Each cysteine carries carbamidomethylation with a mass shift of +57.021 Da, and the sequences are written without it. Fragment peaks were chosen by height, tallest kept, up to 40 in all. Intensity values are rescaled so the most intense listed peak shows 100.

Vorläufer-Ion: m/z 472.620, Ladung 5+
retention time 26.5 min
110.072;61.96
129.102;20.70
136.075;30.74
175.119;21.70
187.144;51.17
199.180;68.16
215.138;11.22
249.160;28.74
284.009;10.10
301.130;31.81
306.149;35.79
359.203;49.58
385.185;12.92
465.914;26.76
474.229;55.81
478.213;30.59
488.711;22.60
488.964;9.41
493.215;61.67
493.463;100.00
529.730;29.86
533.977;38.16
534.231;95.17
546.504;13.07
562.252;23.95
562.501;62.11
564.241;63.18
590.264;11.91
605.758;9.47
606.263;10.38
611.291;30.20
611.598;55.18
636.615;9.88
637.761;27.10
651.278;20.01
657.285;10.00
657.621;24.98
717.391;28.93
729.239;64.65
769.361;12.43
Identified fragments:
- y1, 175.119
- y3, 359.203
- y4, 474.229
- y5, 611.291
- y5++, 306.149
- y7, 769.361
- y7++, 385.185
- y9++, 478.213
- y11++, 564.241
- y12++, 637.761
- y17+++, 611.598
- y18+++, 657.285
- y12-CH4SO++, 605.758
- a2, 199.180
- internal YH, 301.130
- Imm-H, 110.072
- Imm-Y, 136.075
- y12-CH4SO++ iso1, 606.263
Best match: LLYHSDKEVM(ox)GDGESAHDSPR - 99%
Mods: oxidation on M10
Molecular formula: C98H151N29O37S
Matched intensity: 45%
Protein's organism: Homo sapiens
Precursor neutral mass: 2358.064 Da
Residues the ladder does not order: L1-Y3, S5-V9, G11-D12, G13-E14, S15-A16, S19-P20

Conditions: The sample comes from Homo sapiens. Digestion was done with trypsin. The peptide ions were fragmented by HCD.